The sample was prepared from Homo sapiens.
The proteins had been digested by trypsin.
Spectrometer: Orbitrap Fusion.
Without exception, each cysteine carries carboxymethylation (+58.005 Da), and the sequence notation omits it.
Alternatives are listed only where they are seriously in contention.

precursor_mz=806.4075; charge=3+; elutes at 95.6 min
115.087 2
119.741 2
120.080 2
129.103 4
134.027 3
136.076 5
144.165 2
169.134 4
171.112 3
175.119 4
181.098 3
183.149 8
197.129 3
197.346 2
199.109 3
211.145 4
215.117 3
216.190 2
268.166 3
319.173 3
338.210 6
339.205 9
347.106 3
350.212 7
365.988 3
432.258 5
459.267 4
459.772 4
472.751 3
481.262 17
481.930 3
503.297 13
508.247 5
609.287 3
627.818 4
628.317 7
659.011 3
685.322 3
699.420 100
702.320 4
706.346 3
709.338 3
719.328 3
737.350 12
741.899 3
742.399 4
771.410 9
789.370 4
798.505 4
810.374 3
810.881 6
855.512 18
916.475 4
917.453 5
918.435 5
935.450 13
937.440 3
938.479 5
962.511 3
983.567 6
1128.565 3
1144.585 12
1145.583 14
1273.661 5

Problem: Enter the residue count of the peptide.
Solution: 22 residues long.

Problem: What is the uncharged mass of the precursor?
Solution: The calculation (m/z − 1.00728) × 3 returns 2416.201 Da.

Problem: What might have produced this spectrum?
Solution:
  KSEYTQPTPIQCQGVPVALSGR (confidence 99%)

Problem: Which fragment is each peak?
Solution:
136.076,immonium Y
169.134,VP-CO internal
171.112,VA internal
175.119,y1
183.149,PI-CO internal
197.129,VP internal
199.109,b2-NH3
211.145,PI internal
215.117,y2-NH3
268.166,PVA internal
319.173,y3
339.205,PIQ internal
347.106,CQG internal
350.212,y7++
432.258,y4
503.297,y5
508.247,b4
609.287,b5
627.818,y12-H2O++
628.317,b11-H2O++
699.420,y7
719.328,b6-H2O
737.350,b6
741.899,y14++
742.399,y14++ isotope
810.374,b14++
810.881,b14++ isotope
855.512,y9
917.453,b8-H2O
918.435,b8-NH3
935.450,b8
983.567,y10
1128.565,b10-NH3
1144.585,y11
1145.583,b10
1273.661,b11

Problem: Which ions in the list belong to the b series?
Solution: b4, b5, b6, b8, b10, b11 and b14.

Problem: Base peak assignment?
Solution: m/z 699.420 is y7: the last 7 residues (PVALSGR), charge 1+.

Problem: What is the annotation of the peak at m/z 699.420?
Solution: Ion y7 is the peak at m/z 699.420: the last 7 residues (PVALSGR), charge 1+.